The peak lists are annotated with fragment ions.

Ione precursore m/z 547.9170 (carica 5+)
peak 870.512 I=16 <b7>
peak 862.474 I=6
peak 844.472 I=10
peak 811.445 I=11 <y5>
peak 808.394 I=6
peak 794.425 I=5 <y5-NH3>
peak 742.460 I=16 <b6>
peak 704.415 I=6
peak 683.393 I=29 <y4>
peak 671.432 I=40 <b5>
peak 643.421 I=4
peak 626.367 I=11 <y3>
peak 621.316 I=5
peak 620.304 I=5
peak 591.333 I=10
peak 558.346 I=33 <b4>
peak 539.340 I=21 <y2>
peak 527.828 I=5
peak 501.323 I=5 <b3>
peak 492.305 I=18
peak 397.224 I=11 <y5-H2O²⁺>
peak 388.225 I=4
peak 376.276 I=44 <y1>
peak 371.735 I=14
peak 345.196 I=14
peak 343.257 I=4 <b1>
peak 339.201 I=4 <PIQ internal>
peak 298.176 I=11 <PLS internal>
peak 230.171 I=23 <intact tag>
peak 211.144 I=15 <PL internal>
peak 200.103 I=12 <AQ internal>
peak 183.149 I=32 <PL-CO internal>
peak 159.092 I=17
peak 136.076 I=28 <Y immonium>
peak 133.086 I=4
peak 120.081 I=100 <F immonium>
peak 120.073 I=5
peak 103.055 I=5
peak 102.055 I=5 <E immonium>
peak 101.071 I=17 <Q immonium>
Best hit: [TMT6plex]-LASGLAQLAFPLSSEPIQGSYK[TMT6plex]
Match confidence: 99%
Modifications: a TMT 6/10/11-plex tag on the N-terminus and a TMT 6/10/11-plex tag on K22
Monoisotopic mass: 2734.5311 Da
Error: +6.4 ppm
Bond coverage: 11 of 21
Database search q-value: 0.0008
Protein: Alpha-2-macroglobulin (A2M, A0ABI7YCN6)
Residues: 172-193
Taxon: Felis catus
Order not shown by the fragments: A2-S3, L8-I17

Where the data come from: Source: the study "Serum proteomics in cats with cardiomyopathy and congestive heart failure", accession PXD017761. Sample origin: Felis catus. Digestion was done with trypsin. Note that the instrument was Q Exactive.